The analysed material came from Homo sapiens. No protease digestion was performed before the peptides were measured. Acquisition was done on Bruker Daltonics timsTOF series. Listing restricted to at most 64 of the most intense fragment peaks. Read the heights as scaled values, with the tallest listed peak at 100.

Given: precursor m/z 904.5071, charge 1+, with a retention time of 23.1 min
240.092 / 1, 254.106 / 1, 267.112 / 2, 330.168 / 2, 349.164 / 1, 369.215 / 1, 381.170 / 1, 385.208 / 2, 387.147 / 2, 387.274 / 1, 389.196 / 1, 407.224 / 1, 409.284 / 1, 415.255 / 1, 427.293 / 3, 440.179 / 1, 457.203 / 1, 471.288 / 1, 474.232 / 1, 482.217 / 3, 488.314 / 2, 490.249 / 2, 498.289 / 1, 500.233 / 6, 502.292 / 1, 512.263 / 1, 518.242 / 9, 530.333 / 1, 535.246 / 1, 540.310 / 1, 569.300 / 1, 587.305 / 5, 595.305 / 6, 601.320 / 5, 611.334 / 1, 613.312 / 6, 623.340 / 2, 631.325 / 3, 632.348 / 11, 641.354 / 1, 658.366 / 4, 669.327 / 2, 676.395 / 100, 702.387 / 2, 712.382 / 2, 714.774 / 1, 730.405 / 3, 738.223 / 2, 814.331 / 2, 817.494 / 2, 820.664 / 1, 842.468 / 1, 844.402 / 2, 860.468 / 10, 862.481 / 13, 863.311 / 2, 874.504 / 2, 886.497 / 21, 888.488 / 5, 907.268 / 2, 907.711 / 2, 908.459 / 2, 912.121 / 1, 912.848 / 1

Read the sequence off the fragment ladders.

The precursor ion (m/z 904.5071, charge 1+) has a neutral mass of 903.500 Da.

Take water plus a proton (19.018) as the start and read the y series from the C-terminus:
y? 387.274: +368.256 = a gap, not read here
y? 488.314: +101.040 = T
y? 676.395: +188.081 = tentatively G + M, or S + T, order unknown
Beyond the last y ion, up to the whole peptide (MH+): 228.11 = tentatively D + L/I, or E + V, or M + P, order unknown

b ladder, starting at 1.007 for a proton, read from the N-terminus:
b? 330.168: +329.161 = a gap, not read here
b? 518.242: +188.074 = tentatively G + M, or S + T, order unknown
b? 631.325: +113.083 = L/I
b? 730.405: +99.080 = V
From: last b ion; to: whole peptide (MH+ - H2O); difference: 156.09 = R

Joining the ladders at b 330.168 and y 676.395: 101.05 = T
Joining the ladders at b 330.168 and y 488.314: 87.03 = S

From these steps alone: [gap 228.11]TSTLVR. Leu and Ile weigh the same, so both are written L.

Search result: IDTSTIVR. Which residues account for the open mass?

Gap 228.11 -> ID (228.111)
Whole peptide: calculated 903.503 Da, measured 903.500.

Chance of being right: 99%
Peak labels:
387.274,y3+
488.314,y4+
676.395,y6+
330.168,b3+
518.242,b5+
631.325,b6+
730.405,b7+
471.288,y4-NH3+
658.366,y6-H2O+
500.233,b5-H2O+
613.312,b6-H2O+
712.382,b7-H2O+
490.249,a5+
886.497,parent-H2O+